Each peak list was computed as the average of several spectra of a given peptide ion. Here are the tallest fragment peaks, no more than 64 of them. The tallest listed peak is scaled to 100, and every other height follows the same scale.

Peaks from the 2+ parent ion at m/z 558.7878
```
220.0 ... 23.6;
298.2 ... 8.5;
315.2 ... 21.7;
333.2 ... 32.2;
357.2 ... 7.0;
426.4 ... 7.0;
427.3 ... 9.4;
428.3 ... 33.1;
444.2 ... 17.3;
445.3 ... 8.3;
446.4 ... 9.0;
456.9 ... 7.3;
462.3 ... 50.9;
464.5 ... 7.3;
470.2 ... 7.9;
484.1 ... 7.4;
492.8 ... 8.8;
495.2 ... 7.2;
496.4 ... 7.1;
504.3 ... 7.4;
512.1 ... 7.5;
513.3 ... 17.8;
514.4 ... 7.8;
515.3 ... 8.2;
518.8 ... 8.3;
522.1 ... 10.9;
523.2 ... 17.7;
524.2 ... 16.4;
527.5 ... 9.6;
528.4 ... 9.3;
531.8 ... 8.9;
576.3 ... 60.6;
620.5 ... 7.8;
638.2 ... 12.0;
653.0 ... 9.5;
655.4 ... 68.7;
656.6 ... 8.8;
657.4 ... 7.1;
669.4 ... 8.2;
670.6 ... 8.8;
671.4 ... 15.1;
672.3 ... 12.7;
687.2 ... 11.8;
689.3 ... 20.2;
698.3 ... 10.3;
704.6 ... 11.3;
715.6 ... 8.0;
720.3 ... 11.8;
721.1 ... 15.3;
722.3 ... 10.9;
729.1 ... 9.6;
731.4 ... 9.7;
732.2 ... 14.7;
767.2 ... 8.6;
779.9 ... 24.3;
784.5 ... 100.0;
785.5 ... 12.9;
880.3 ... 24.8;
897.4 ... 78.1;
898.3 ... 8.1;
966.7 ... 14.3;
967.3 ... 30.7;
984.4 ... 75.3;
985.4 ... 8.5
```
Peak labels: 220.0: y2+ | 333.2: y3+ | 462.3: y4+ | 576.3: y5+ | 689.3: y6+ | 315.2: b2+ | 428.3: b3+ | 655.4: b5+ | 784.5: b6+ | 897.4: b7+ | 984.4: b8+ | 444.2: y4-H2O+ | 671.4: y6-H2O+ | 298.2: b2-NH3+ | 656.6: b5+ M+1 | 785.5: b6+ M+1 | 898.3: b7+ M+1 | 985.4: b8+ M+1
Proposed sequence: WQLLNELSN, probability 99%
Modified residues: none
Chemical formula: C50H77N13O16
Monoisotopic mass: 1115.5611 Da
Bond coverage: 7 of 8
Source protein: Protein transport protein sec13 (sec13, O94319)
Protein positions: 289-297

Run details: The analysed material came from Schizosaccharomyces pombe. Fragmentation: CID. The fragment scans are low resolution (about ±0.5 m/z).